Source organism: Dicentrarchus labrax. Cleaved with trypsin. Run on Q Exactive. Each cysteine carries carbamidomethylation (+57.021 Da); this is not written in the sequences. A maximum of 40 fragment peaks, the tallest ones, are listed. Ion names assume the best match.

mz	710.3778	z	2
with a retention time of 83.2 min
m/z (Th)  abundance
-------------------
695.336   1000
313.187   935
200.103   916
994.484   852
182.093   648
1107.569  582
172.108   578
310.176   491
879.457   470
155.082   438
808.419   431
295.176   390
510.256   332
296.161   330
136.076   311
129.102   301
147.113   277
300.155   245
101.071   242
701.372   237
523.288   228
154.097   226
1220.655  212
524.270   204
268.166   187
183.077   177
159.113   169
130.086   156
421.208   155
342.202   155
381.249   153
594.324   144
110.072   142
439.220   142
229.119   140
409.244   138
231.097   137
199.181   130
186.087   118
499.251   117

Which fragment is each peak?
y1	147.113
y2	310.176
y3	439.220
y4	510.256
y6	695.336
y7	808.419
y8	879.457
y9	994.484
y10	1107.569
y11	1220.655
b2	200.103
b3	313.187
y1-18	129.102
y1-17	130.086
y3-18	421.208
b2-18	182.093
b2-17	183.077
b3-18	295.176
b3-17	296.161
b4-17	409.244
b5-18	523.288
b5-17	524.270
b6-18	594.324
a1	101.071
a2	172.108
precursor-18(2+)	701.372
internal-GQ	186.087
internal-ID	229.119
internal-IDA	300.155
internal-IID	342.202
imm Y	136.076

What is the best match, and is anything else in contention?
QAIIDAIGQAEYK
Match probability: 99%